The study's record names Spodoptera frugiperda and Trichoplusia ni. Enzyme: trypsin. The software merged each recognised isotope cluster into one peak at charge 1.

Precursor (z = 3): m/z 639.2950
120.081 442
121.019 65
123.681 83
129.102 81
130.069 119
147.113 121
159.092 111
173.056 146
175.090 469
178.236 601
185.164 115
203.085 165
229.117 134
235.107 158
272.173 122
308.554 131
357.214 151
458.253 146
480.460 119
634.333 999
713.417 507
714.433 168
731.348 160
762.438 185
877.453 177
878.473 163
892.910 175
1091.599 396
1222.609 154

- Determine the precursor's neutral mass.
  1914.863 Da. Working: subtract the proton mass 1.00728 from the m/z, then multiply by 3.

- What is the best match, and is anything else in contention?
  MADFNDMTIDKPGFWK
Estimated confidence: 99%
Other contenders: -

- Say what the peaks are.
  120.081 = imm(F); 129.102 = y1-H2O; 147.113 = y1; 159.092 = imm(W); 175.090 = a2; 203.085 = b2; 229.117 = int. ID; 357.214 = int. IDK; 634.333 = y5; 762.438 = y6; 877.453 = y7; 892.910 = y15++; 1091.599 = y9; 1222.609 = y10

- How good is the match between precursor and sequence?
  Theoretical m/z = 639.2954, thus error = -0.7 ppm.

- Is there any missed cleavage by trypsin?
  Missed cleavages: none.